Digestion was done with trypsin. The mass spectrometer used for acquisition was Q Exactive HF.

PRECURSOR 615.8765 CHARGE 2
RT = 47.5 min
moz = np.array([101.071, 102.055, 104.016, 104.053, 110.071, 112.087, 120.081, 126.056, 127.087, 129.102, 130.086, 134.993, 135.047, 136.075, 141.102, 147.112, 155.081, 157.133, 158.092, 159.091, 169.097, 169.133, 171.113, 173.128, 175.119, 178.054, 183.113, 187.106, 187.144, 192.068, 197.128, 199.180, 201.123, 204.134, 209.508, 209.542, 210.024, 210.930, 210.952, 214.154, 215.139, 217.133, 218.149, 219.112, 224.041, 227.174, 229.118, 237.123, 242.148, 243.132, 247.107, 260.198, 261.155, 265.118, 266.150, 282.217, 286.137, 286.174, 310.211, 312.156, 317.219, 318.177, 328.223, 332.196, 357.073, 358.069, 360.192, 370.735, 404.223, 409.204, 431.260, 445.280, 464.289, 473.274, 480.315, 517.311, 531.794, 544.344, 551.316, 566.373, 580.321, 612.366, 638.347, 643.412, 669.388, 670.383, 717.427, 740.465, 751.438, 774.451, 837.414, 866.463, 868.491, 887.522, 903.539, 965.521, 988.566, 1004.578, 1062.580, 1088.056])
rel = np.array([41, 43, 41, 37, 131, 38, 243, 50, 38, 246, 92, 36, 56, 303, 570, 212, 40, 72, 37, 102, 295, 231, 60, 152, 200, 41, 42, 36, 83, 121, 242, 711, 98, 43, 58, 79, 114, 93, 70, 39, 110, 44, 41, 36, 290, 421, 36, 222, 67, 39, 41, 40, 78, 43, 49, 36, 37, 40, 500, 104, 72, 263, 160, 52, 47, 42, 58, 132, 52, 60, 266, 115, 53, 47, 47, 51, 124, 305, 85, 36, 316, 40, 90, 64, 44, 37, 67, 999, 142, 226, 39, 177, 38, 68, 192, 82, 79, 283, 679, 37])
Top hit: LLTYPVLLGGGK
Certainty: very strong
Elemental formula: C59H99N13O15
Precursor mass error: +0.1 ppm
Bonds covered: 10 of 11
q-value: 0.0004
Order not fixed by the main ion series: none
Peak labels:
y1	147.112
y2	204.134
y3	261.155
y4	318.177
y5	431.260
y6	544.344
y7	643.412
y8	740.465
y8²⁺	370.735
y9	903.539
y10	1004.578
b2	227.174
b3	328.223
y1-H2O	129.102
y1-NH3	130.086
y2-NH3	187.106
b3-H2O	310.211
b4-H2O	473.274
b6-H2O	669.388
a2	199.180
internal YPV	360.192
internal PVLLG	480.315
immonium Y	136.075
Looks chimeric with: APPVDISSFGLK (2+), giving b2 169.097, y2 260.198, b3 266.150, y3 317.219, y4 464.289, y5 551.316, y6 638.347, y7 751.438, y8 866.463, y10 1062.580